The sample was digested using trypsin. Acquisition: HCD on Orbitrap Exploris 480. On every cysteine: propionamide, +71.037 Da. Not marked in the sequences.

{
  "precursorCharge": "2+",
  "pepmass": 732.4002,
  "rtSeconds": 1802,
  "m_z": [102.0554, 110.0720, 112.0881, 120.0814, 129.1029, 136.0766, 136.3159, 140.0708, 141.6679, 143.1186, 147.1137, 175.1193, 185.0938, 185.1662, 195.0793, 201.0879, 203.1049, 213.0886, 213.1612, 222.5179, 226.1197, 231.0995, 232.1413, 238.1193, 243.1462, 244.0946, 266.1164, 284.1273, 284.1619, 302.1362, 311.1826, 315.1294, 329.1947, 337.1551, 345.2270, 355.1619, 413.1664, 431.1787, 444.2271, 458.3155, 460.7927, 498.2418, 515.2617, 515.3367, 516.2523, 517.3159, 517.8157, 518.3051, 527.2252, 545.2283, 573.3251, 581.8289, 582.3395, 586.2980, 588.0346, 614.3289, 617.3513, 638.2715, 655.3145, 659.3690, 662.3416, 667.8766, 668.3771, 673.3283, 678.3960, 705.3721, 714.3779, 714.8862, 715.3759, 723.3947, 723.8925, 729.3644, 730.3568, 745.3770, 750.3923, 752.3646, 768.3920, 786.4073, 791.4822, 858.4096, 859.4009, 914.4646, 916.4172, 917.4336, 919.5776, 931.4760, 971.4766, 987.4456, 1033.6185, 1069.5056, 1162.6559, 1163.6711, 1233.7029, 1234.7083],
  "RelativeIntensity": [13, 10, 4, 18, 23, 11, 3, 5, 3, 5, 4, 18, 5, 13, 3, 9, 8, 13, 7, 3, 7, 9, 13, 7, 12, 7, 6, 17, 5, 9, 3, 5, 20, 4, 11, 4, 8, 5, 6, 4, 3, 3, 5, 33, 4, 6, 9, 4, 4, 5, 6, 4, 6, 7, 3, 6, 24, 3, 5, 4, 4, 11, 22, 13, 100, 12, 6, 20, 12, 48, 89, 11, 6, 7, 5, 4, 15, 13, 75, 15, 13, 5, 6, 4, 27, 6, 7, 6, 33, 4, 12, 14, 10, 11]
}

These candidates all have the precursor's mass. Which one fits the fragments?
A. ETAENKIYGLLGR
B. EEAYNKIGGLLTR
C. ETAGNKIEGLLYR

A

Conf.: firm, 99%
Labelled peaks:
175.1193  y1
232.1413  y2
345.2270  y3
458.3155  y4
515.3367  y5
678.3960  y6
791.4822  y7
919.5776  y8
1033.6185  y9
517.3159  y9++
1162.6559  y10
581.8289  y10++
1233.7029  y11
617.3513  y11++
667.8766  y12++
231.0995  b2
302.1362  b3
431.1787  b4
545.2283  b5
673.3283  b6
786.4073  b7
573.3251  y10-NH3++
659.3690  y12-NH3++
213.0886  b2-H2O
284.1273  b3-H2O
413.1664  b4-H2O
655.3145  b6-H2O
768.3920  b7-H2O
102.0554  a1
203.1049  a2
723.3947  prec-H2O++
723.8925  prec-NH3++
201.0879  internal AE
243.1462  internal NK
244.0946  internal EN
315.1294  internal AEN
112.0881  R-NH3 immonium
136.0766  Y immonium
1234.7083  y11 M+1